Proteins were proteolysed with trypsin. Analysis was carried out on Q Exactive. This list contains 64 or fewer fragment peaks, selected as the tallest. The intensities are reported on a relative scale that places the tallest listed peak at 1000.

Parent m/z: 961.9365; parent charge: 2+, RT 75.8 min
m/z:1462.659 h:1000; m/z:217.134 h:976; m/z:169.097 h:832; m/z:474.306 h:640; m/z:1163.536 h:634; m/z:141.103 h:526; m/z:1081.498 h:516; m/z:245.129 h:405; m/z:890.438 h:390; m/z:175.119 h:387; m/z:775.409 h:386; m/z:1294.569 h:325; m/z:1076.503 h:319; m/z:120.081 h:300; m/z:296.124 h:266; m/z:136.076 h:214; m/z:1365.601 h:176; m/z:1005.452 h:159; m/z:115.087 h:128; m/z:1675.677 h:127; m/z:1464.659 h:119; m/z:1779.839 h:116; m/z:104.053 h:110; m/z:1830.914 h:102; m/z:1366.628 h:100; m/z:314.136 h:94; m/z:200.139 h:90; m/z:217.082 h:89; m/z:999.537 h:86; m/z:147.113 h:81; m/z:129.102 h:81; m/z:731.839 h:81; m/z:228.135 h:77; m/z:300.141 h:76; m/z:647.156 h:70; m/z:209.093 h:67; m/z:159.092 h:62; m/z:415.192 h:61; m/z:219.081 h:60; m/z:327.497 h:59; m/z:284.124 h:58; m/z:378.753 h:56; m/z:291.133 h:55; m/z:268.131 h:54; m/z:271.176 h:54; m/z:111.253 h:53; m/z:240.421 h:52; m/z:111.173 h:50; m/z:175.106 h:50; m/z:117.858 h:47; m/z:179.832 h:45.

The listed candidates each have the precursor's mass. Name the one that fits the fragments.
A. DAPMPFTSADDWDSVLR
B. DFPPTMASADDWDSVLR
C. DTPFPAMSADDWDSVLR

Candidate C.

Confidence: 99%
Peak labels: 104.053 M immonium, 120.081 F immonium, 141.103 internal PA-CO, 159.092 W immonium, 169.097 internal PA, 175.119 y1, 217.082 b2, 217.134 internal PF-CO, 219.081 internal MS, 245.129 internal PF, 271.176 y2-NH3, 296.124 b3-H2O, 314.136 b3, 474.306 y4, 731.839 y13(2+), 775.409 y6, 890.438 y7, 1005.452 y8, 1076.503 y9, 1163.536 y10, 1294.569 y11, 1365.601 y12, 1462.659 y13